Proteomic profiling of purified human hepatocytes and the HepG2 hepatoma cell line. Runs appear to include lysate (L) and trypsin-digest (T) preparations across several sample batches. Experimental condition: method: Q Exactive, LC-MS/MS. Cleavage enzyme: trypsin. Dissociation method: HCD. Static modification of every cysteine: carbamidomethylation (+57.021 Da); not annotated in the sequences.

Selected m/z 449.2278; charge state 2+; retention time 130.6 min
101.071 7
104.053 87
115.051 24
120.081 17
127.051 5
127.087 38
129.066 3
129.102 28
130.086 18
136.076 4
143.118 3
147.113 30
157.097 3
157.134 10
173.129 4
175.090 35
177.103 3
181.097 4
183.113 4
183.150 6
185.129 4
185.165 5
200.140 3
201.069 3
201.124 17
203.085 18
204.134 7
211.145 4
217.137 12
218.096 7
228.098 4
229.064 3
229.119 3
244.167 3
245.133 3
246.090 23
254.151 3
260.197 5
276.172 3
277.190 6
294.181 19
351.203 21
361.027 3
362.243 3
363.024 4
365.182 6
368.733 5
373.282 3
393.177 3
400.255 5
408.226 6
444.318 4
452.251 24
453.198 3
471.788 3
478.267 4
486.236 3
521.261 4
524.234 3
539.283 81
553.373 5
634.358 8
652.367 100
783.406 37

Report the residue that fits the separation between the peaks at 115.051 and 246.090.
The peaks are 131.039 apart, matching methionine (M) with residue mass 131.040.

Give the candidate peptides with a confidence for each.
[+43.0058]-AMLSTGFK [0.99]

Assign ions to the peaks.
652.37 -> y6, 104.05 -> imm(M), 539.28 -> y5, 783.41 -> y7, 147.11 -> y1, 129.10 -> y1-H2O, 115.05 -> b1, 452.25 -> y4, 246.09 -> b2, 351.20 -> y3, 294.18 -> y2, 130.09 -> y1-NH3, 120.08 -> imm(F), 201.12 -> LS internal, 217.14 -> ML-CO internal, 634.36 -> y6-H2O, 218.10 -> a2, 173.13 -> LS-CO internal, 183.11 -> LS-H2O internal, 393.18 -> STGF internal, 245.13 -> ML internal, 276.17 -> y2-H2O